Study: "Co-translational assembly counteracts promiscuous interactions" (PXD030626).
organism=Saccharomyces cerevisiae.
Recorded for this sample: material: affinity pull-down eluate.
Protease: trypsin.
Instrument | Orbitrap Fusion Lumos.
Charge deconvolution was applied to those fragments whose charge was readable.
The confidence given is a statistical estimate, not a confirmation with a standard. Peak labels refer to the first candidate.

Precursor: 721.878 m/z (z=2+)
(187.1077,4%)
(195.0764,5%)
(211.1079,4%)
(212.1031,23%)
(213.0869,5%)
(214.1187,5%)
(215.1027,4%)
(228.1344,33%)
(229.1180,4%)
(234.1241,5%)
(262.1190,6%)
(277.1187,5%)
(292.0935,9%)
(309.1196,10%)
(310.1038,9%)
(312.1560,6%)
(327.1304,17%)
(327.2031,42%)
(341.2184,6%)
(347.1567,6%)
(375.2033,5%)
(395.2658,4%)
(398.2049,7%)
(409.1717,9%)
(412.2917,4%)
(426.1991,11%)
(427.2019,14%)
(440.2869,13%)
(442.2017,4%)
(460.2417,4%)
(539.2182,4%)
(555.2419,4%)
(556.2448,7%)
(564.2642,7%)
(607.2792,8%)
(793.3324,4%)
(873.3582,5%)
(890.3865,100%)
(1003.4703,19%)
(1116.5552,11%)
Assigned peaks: 564.2642 is y5, 793.3324 is y7, 890.3865 is y8, 1003.4703 is y9, 1116.5552 is y10, 228.1344 is b2, 327.2031 is b3, 440.2869 is b4, 873.3582 is y8-NH3, 211.1079 is b2-NH3, 412.2917 is a4, 212.1031 is internal PN, 214.1187 is internal NV, 327.1304 is internal PND
Plausible peptides: {"LNVLIPNDSNSEK": 0.99}
PTMs: none
Monoisotopic mass: 1441.7413 Da
Matched intensity: 63%
Stretches of unproven order: L1-N2, N7-D8, S9-K13